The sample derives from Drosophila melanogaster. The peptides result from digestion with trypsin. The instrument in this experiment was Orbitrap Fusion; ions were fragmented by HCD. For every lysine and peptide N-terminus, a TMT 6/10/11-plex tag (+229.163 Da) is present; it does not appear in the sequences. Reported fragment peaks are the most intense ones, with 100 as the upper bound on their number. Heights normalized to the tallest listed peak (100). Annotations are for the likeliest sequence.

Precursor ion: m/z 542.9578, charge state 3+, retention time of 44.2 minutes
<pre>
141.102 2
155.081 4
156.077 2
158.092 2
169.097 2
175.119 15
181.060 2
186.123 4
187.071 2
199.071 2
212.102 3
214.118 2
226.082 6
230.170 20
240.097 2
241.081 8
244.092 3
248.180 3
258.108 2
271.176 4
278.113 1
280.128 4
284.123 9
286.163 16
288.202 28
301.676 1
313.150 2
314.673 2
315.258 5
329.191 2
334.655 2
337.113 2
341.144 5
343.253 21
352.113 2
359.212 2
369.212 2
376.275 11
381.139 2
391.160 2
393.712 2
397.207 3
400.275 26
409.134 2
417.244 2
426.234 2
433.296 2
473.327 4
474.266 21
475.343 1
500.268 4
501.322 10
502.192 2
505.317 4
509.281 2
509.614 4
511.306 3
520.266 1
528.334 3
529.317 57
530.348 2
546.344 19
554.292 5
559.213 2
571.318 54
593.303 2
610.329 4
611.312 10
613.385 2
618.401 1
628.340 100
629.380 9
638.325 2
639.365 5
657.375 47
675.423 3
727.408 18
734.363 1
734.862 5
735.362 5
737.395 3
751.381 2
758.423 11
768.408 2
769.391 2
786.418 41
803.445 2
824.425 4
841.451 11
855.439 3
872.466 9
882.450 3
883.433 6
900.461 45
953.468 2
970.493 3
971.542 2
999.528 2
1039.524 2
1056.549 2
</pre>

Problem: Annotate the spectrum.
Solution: y1 (175.119) | y2 (288.202) | y3 (417.244) | y4 (474.266) | y5 (571.318) | y5(2+) (286.163) | y6 (628.340) | y6(2+) (314.673) | y7 (727.408) | y8 (841.451) | y9 (970.493) | b1 (343.253) | b2 (400.275) | b3 (529.317) | b4 (657.375) | b5 (786.418) | b6 (900.461) | b7 (999.528) | b8 (1056.549) | y1-NH3 (158.092) | y2-NH3 (271.176) | y5-NH3 (554.292) | y6-H2O (610.329) | y6-NH3 (611.312) | y8-NH3 (824.425) | y9-NH3 (953.468) | b3-H2O (511.306) | b4-H2O (639.365) | b5-H2O (768.408) | b5-NH3 (769.391) | b6-H2O (882.450) | b6-NH3 (883.433) | b8-NH3 (1039.524) | a1 (315.258) | a3 (501.322) | a4 (629.380) | a5 (758.423) | a6 (872.466) | internal GP (155.081) | internal NV-CO (186.123) | internal GE (187.071) | internal GPG (212.102) | internal NV (214.118) | internal EN-H2O (226.082) | internal EQ-H2O (240.097) | internal EN (244.092) | internal EQ (258.108) | internal PGE (284.123) | internal GPGE (341.144) | internal PGEI (397.207) | intact tag (230.170)

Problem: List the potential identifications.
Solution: LGEQENVGPGEIR (99%)

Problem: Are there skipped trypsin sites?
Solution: None present.

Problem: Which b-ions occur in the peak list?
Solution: b1, b2, b3, b4, b5, b6, b7 and b8.

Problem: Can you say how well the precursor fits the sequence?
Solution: By calculation the m/z is 542.9598, which means an error of -3.7 ppm.